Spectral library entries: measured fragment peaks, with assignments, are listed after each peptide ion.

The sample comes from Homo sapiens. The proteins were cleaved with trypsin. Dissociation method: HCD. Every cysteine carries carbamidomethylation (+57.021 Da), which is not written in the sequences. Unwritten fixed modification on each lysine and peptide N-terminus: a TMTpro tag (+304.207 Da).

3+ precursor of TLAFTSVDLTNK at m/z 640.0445
110.071 17
120.081 80 imm F
136.076 6
159.112 7 int(SV-CO)
171.076 8 int(TS-H2O)
187.108 7 int(SV)
189.087 6 int(TS)
201.123 10
227.747 11
230.172 6
231.112 8
302.134 9 int(SVD)
305.216 17 whole tag
388.290 13
403.182 6 int(TSVD)
406.264 13 b1
410.749 17
419.753 6
440.268 5
445.261 17
451.321 36 y1
454.265 13
461.311 5
519.347 30 b2
548.341 5 y2-NH3
565.364 46 y2
590.384 100 b3
666.411 50 y3
695.428 5
737.452 46 b4
779.494 6 y4
803.489 5
820.491 7 b5-H2O
823.468 8
838.496 18 b5
894.523 11 y5
895.538 7
907.519 28 b6-H2O
925.527 10 b6
1139.628 14 b8
Est. probability: 0.99